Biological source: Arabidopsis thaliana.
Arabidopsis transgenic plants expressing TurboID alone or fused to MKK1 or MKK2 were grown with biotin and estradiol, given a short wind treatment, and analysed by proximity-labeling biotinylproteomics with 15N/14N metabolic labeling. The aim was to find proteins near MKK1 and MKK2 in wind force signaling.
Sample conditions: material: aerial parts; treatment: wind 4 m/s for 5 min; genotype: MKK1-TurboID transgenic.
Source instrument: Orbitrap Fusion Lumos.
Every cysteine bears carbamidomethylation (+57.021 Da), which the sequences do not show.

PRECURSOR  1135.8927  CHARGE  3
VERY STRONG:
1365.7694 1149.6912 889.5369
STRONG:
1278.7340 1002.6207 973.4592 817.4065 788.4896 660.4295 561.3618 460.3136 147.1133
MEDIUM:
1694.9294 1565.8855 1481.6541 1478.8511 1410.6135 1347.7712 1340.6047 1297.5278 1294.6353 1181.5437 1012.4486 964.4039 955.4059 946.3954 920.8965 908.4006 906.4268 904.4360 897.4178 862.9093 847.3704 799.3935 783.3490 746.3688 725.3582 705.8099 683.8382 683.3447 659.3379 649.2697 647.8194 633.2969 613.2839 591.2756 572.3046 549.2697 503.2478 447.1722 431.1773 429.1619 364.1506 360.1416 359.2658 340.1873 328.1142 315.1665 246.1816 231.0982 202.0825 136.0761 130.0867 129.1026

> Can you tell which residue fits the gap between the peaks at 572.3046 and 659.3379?
The residue matching the gap of 87.0333 is serine (S), residue mass 87.0320.

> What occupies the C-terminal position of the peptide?
Lysine [K].

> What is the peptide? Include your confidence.
NSLKESSASS(+79.97)PELATEESISEFLTQVTTLVK
Match probability: 95%
Alternative assignments: none

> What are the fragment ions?
y1 147.1133; y2 246.1816; y3 359.2658; y4 460.3136; y5 561.3618; y6 660.4295; y7 788.4896; y8 889.5369; y9 1002.6207; y10 1149.6912; y11 1278.7340; y12 1365.7694; y13 1478.8511; y14 1565.8855; y15 1694.9294; b2 202.0825; b3 315.1665; b5 572.3046; b6 659.3379; b7 746.3688; b8 817.4065; b9 904.4360; b12 1297.5278; b12++ 649.2697; b13 1410.6135; b13++ 705.8099; b14 1481.6541; b17++ 920.8965; y1-H2O 129.1026; y1-NH3 130.0867; b8-H2O 799.3935; b10-H3PO4 973.4592; b15-NH3++ 783.3490; b16-H2O++ 847.3704; b18-H2O++ 955.4059; b19-NH3++ 1012.4486; int(TE) 231.0982; int(PEL) 340.1873; int(TEE) 360.1416; int(SEF) 364.1506; int(ATEE) 431.1773; int(TEES) 447.1722